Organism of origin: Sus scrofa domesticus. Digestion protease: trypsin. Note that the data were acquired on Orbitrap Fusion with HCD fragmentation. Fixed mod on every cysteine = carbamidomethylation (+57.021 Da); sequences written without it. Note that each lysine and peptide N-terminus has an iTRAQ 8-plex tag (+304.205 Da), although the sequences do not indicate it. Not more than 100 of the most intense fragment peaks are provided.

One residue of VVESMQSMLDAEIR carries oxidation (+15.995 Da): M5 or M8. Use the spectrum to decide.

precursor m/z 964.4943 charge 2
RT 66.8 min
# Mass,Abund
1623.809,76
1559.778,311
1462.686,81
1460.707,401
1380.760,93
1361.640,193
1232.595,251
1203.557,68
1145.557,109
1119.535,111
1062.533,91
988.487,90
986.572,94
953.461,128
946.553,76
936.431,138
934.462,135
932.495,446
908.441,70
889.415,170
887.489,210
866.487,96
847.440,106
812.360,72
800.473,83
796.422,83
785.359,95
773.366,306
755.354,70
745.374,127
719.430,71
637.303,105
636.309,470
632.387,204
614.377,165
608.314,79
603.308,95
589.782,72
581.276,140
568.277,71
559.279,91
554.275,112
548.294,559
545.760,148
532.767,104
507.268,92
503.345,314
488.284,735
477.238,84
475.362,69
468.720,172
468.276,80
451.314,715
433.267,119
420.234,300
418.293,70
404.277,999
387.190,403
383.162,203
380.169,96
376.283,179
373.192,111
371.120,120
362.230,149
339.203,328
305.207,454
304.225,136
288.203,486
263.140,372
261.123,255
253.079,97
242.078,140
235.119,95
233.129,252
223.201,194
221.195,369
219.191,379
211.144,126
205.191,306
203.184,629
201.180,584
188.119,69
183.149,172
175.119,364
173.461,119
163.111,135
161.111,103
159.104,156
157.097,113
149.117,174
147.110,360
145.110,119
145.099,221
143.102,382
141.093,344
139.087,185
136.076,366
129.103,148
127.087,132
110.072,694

M5 accounts for y7 at 847.440, y8 at 934.462 and y9 at 1062.533, which M8 cannot do. Answer: M5 (VVESM[Oxidation]QSMLDAEIR).

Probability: 99%
Peak labels: y1 175.12; y2 288.20; a1 376.28; b1 404.28; a2 475.36; y4 488.28; b2 503.35; y5 603.31; b3-H2O 614.38; b3 632.39; b4 719.43; y7 847.44; prec-CH4SO++ 932.50; y8 934.46; y9 1062.53; y10-CH4SO 1145.56; y11-CH4SO 1232.60; y12-CH4SO 1361.64; y13-CH4SO 1460.71